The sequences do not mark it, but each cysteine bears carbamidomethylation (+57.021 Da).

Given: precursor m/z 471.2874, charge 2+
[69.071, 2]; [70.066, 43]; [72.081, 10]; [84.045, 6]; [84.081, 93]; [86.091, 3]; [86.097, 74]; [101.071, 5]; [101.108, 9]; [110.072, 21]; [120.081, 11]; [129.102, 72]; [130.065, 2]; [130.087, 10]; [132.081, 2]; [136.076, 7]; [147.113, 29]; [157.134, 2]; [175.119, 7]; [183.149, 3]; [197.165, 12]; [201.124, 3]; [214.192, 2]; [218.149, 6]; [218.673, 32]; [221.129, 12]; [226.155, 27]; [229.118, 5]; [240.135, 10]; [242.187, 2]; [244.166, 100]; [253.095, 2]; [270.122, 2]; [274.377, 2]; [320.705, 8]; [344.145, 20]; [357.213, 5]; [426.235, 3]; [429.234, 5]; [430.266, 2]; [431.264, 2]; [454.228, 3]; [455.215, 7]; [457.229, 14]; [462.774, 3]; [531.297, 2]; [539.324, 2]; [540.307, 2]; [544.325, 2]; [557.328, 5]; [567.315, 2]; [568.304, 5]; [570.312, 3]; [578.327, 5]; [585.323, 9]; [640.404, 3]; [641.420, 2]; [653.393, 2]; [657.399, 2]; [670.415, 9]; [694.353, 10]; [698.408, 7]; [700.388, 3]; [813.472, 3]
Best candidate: KIDDLIPK
Est. probability: 99%
Mods: none
Molecular formula: C43H76N10O13
Calculated mass: 940.5593 Da
Bond coverage: 6 of 7
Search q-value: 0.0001
Measured neutral mass: 940.560 Da
Marked peaks:
  147.113 y1
  244.166 y2
  700.388 y6
  813.472 y7
  242.187 b2
  357.213 b3
  585.323 b5
  698.408 b6
  129.102 y1-H2O
  130.087 y1-NH3
  226.155 y2-H2O
  454.228 b4-H2O
  455.215 b4-NH3
  567.315 b5-H2O
  568.304 b5-NH3
  101.108 a1
  214.192 a2
  557.328 a5
  670.415 a6
  462.774 prec-NH3++
  201.124 internal-ID-CO
  229.118 internal-ID
  344.145 internal-IDD
  457.229 internal-IDDL
  70.066 immonium P
  84.081 immonium K-NH3
  86.097 immonium L/I

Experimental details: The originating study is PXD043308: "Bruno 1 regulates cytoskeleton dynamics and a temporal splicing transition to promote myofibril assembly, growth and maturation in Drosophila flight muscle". The sample under study is from Drosophila melanogaster. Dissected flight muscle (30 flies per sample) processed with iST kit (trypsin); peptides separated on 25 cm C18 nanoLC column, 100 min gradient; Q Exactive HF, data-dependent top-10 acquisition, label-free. The proteins were cleaved with trypsin. Setup: Q Exactive HF, HCD.